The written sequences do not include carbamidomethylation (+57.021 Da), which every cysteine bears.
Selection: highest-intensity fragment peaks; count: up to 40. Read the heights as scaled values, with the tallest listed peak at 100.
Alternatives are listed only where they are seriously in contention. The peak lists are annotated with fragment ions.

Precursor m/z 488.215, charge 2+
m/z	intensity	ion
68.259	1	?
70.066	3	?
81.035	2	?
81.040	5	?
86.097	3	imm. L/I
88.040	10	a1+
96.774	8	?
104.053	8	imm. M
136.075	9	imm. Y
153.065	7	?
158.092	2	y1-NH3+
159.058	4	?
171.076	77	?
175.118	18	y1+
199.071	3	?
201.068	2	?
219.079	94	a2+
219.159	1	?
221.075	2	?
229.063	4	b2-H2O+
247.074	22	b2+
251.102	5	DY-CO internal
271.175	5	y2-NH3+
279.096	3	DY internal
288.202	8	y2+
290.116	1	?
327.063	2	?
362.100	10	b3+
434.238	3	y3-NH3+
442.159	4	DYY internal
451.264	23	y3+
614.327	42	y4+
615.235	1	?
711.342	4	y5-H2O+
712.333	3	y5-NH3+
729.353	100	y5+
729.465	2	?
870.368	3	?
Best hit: DMDYYLR [99%]
Modified residues: none
Calculated mass: 974.4168 Da
Intensity explained: 75%
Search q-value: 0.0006
Precursor neutral mass: 974.415 Da

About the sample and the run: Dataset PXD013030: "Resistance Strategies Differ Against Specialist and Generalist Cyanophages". Enzymatic digestion was performed using trypsin. How were the spectra acquired? On Q Exactive, using HCD.